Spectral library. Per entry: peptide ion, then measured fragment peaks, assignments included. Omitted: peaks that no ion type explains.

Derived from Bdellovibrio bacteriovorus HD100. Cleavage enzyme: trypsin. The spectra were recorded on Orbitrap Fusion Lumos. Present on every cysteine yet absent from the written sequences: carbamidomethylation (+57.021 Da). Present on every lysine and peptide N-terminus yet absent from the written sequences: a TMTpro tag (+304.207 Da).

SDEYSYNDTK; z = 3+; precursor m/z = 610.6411
| 136.076 | 100 | [imm(Y)]
| 223.108 | 15 | [internal YS-CO]
| 230.077 | 4 | [internal ND]
| 233.092 | 4 | [internal YS-H2O]
| 251.103 | 4 | [internal YS]
| 278.114 | 6 | [internal YN]
| 305.215 | 9 | [whole tag]
| 325.196 | 3 | [y3-H2O 2+]
| 382.219 | 3 | [y4-H2O 2+]
| 392.246 | 8 | [b1]
| 393.140 | 4 | [internal YND]
| 451.320 | 55 | [y1]
| 507.272 | 32 | [b2]
| 534.356 | 4 | [y2-H2O]
| 552.368 | 43 | [y2]
| 608.322 | 12 | [a3]
| 618.307 | 3 | [b3-H2O]
| 636.316 | 91 | [b3]
| 649.385 | 7 | [y3-H2O]
| 667.394 | 26 | [y3]
| 763.430 | 4 | [y4-H2O]
| 764.413 | 14 | [y4-NH3]
| 771.384 | 15 | [a4]
| 781.439 | 18 | [y4]
| 799.380 | 35 | [b4]
| 858.418 | 9 | [a5]
| 868.401 | 44 | [b5-H2O]
| 886.411 | 33 | [b5]
| 926.486 | 1 | [y5-H2O]
| 927.481 | 4 | [y5-NH3]
| 944.500 | 2 | [y5]
| 1014.511 | 2 | [y6-NH3]
| 1021.480 | 3 | [a6]
| 1031.457 | 2 | [b6-H2O]
| 1049.467 | 2 | [b6]
Match probability: 99%

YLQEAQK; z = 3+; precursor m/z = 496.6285
| 226.163 | 3 | [y1 2+]
| 258.109 | 4 | [internal QE]
| 281.679 | 9 | [y2-NH3 2+]
| 305.214 | 15 | [whole tag]
| 440.282 | 13 | [a1]
| 451.320 | 72 | [y1]
| 468.277 | 100 | [b1]
| 553.366 | 9 | [a2]
| 561.367 | 5 | [y2-H2O]
| 562.352 | 29 | [y2-NH3]
| 579.378 | 32 | [y2]
| 581.361 | 83 | [b2]
| 633.389 | 3 | [y3-NH3]
| 650.415 | 16 | [y3]
| 681.426 | 6 | [a3]
| 709.419 | 45 | [b3]
| 762.437 | 2 | [y4-NH3]
| 779.456 | 6 | [y4]
| 810.468 | 5 | [a4]
| 821.434 | 6 | [b4-NH3]
| 838.465 | 19 | [b4]
| 909.501 | 4 | [b5]
Match probability: 99%

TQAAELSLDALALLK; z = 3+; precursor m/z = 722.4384
| 173.128 | 4 | [internal LS-CO]
| 201.086 | 4 | [internal AE]
| 201.123 | 6 | [internal LS]
| 300.154 | 4 | [internal LDA]
| 316.149 | 16 | [internal SLD]
| 371.190 | 4 | [internal DALA]
| 387.187 | 4 | [internal SLDA]
| 429.233 | 17 | [internal LSLD]
| 451.318 | 100 | [y1]
| 534.317 | 15 | [b2]
| 564.402 | 70 | [y2]
| 605.355 | 25 | [b3]
| 676.393 | 41 | [b4]
| 677.485 | 38 | [y3]
| 748.522 | 27 | [y4]
| 805.434 | 84 | [b5]
| 861.608 | 7 | [y5]
| 918.516 | 31 | [b6]
| 987.541 | 17 | [b7-H2O]
| 1005.553 | 9 | [b7]
Match probability: 99%

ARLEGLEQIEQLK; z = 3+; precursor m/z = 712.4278
| 258.108 | 9 | [internal EQ]
| 305.214 | 17 | [whole tag]
| 387.743 | 13 | [b4 2+]
| 451.319 | 100 | [y1]
| 537.316 | 22 | [b7 2+]
| 564.403 | 40 | [y2]
| 587.349 | 30 | [y7-H2O 2+]
| 601.345 | 84 | [b8 2+]
| 643.893 | 21 | [y8-H2O 2+]
| 657.890 | 25 | [b9 2+]
| 675.436 | 14 | [y3-NH3]
| 692.464 | 26 | [y3]
| 706.751 | 22 | [precursor-NH3 3+]
| 722.411 | 66 | [b10 2+]
| 786.440 | 48 | [b11 2+]
| 821.504 | 36 | [y4]
| 842.982 | 20 | [b12 2+]
| 1045.626 | 13 | [y6-NH3]
| 1073.629 | 17 | [b7]
| 1201.690 | 29 | [b8]
| 1286.778 | 16 | [y8-H2O]
| 1443.817 | 34 | [b10]
Match probability: 99%

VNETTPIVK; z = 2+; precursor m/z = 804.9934
| 211.144 | 2 | [internal PI]
| 244.093 | 1 | [internal NE]
| 305.214 | 15 | [whole tag]
| 376.287 | 16 | [a1]
| 404.282 | 44 | [b1]
| 451.320 | 58 | [y1]
| 490.331 | 2 | [a2]
| 518.325 | 14 | [b2]
| 550.388 | 36 | [y2]
| 619.374 | 8 | [a3]
| 647.368 | 28 | [b3]
| 663.472 | 4 | [y3]
| 720.425 | 4 | [a4]
| 730.405 | 3 | [b4-H2O]
| 748.415 | 33 | [b4]
| 760.524 | 100 | [y4]
| 795.989 | 12 | [precursor-H2O 2+]
| 796.479 | 7 | [precursor-NH3 2+]
| 821.468 | 8 | [a5]
| 831.452 | 16 | [b5-H2O]
| 849.462 | 55 | [b5]
| 861.571 | 20 | [y5]
| 928.504 | 1 | [b6-H2O]
| 946.519 | 2 | [b6]
| 962.619 | 11 | [y6]
| 1031.603 | 6 | [a7]
| 1042.573 | 2 | [b7-NH3]
| 1059.599 | 22 | [b7]
| 1073.646 | 2 | [y7-H2O]
| 1091.666 | 6 | [y7]
| 1140.651 | 2 | [b8-H2O]
| 1158.667 | 24 | [b8]
| 1205.705 | 19 | [y8]
Match probability: 99%

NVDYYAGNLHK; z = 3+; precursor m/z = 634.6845
| 294.693 | 41 | [y2 2+]
| 305.214 | 28 | [whole tag]
| 351.236 | 7 | [y3 2+]
| 419.257 | 12 | [b1]
| 451.320 | 100 | [y1]
| 472.287 | 7 | [y6 2+]
| 518.325 | 11 | [b2]
| 588.378 | 57 | [y2]
| 701.463 | 6 | [y3]
| 768.423 | 7 | [a4]
| 796.415 | 83 | [b4]
| 943.564 | 13 | [y6]
| 959.477 | 29 | [b5]
| 1030.514 | 8 | [b6]
| 1087.541 | 12 | [b7]
| 1089.590 | 9 | [y7-NH3]
| 1201.581 | 24 | [b8]
| 1314.668 | 12 | [b9]
Match probability: 99%